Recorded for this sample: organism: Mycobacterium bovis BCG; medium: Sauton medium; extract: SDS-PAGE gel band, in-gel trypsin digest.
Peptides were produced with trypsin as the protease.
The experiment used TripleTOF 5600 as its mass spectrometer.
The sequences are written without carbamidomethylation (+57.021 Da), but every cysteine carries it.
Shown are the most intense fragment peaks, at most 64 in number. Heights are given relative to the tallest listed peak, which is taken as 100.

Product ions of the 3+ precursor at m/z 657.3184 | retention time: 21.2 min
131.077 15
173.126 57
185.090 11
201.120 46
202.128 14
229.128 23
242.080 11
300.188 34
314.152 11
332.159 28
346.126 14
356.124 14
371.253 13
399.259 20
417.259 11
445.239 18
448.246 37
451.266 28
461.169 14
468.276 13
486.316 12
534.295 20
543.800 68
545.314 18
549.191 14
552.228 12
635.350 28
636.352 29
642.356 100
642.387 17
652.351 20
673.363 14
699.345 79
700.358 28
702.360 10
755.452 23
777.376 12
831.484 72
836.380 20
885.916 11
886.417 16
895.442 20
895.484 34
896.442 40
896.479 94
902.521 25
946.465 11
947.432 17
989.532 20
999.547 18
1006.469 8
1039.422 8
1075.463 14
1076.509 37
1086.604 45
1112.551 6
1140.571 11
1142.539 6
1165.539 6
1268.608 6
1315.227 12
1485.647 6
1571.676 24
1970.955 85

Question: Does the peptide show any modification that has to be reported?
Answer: Yes, the peptide is modified: oxidation on M14.

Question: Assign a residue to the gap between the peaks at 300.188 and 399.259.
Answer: Peak-to-peak difference 99.071; matches valine (V), residue mass 99.068.

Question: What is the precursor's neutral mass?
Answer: The expression (m/z − 1.00728) × 3 evaluates to 1968.933 Da.

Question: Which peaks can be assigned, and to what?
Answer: 451.266: y3; 699.345: y5; 895.484: y7; 448.246: y7^2; 1268.608: y10; 1571.676: y13; 201.120: b2; 300.188: b3; 399.259: b4; 702.360: b7; 946.465: b9; 1075.463: b10; 534.295: y4-CH4SO; 635.350: y5-CH4SO; 1006.469: y8-H2O; 468.276: b5-H2O; 173.126: a2; 346.126: int SEE; 700.358: y5 13C

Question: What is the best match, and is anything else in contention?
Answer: SLVVSSEEDEPVTM[Oxidation]YLR, probability 0.99

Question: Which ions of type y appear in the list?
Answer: y3, y5, y7, y10 and y13.

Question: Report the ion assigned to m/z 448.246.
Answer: It is y7^2 at m/z 448.246: the last 7 residues (PVTMYLR), charge 2+.